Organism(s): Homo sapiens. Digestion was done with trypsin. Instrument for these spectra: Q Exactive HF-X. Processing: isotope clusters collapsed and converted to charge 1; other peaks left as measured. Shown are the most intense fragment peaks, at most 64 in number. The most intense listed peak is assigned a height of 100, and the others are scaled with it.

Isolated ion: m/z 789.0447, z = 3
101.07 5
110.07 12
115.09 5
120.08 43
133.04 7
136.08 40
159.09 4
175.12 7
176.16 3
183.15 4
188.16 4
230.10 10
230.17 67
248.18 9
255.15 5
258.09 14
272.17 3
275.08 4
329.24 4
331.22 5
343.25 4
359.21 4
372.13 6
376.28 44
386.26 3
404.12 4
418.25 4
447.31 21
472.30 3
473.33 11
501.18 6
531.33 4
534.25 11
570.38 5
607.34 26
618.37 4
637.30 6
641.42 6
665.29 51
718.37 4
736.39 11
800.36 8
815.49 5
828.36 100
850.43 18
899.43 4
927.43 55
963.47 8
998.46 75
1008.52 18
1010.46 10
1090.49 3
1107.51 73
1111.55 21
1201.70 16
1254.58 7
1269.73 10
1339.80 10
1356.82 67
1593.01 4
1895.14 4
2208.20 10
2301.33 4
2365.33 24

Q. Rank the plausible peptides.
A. [TMT6plex]-GC[Carbamidomethyl]SMYVALFPC[Carbamidomethyl]NEC[Carbamidomethyl]AK[TMT6plex]
Probability correct: 0.99

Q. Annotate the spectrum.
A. 376.28 (y1), 447.31 (y2), 607.34 (y3), 736.39 (y4), 850.43 (y5), 1010.46 (y6), 1107.51 (y7), 1254.58 (y8), 534.25 (b3), 665.29 (b4), 828.36 (b5), 927.43 (b6), 998.46 (b7), 1111.55 (b8), 718.37 (y4-H2O), 1090.49 (y7-NH3), 637.30 (a4), 800.36 (a5), 899.43 (a6), 230.10 (PC[Carbamidomethyl]-CO internal), 258.09 (PC[Carbamidomethyl] internal), 275.08 (C[Carbamidomethyl]N internal), 372.13 (PC[Carbamidomethyl]N internal), 404.12 (C[Carbamidomethyl]NE internal), 501.18 (PC[Carbamidomethyl]NE internal), 120.08 (Imm-F), 133.04 (Imm-C(cam)), 136.08 (Imm-Y), 230.17 (cleaved tag)